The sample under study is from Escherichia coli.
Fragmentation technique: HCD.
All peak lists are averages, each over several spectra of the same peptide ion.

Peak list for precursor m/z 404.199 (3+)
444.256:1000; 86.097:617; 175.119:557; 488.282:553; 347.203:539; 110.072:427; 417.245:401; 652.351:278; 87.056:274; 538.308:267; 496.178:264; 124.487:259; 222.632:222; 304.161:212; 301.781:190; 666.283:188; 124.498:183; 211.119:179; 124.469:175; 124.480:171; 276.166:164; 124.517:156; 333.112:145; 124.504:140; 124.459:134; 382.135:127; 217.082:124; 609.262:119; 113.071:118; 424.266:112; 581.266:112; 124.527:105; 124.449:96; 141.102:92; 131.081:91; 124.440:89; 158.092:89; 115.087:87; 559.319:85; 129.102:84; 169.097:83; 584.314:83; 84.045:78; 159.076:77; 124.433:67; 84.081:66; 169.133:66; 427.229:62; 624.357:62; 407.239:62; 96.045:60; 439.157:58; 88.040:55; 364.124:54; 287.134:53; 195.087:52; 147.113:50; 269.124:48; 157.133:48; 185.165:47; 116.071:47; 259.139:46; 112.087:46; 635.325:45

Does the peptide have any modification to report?
No modifications to list.

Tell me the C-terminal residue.
R, that is, arginine.

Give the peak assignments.
175.12 y1+ +R | 276.17 y2+ +T | 347.20 y3+ +A | 444.26 y4+ +P | 222.63 y4++ | 382.14 b3+ +DEH | 439.16 b4+ +G | 496.18 b5+ +G | 609.26 b6+ +I | 666.28 b7+ +G | 158.09 y1-NH3+ | 259.14 y2-NH3+ | 427.23 y4-NH3+ | 584.31 y6-H2O+ | 364.12 b3-H2O+ | 88.04 a1+ | 217.08 a2+ | 581.27 a6+ | 131.08 int. GT-CO | 141.10 int. PA-CO | 159.08 int. GT | 169.10 int. PA | 195.09 int. HG | 84.05 imm E-H2O | 86.10 imm L/I | 110.07 imm H | 112.09 imm R-NH3

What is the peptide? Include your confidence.
#1 DEHGGIGTPATR (99%)

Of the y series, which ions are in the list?
y1, y2, y3 and y4.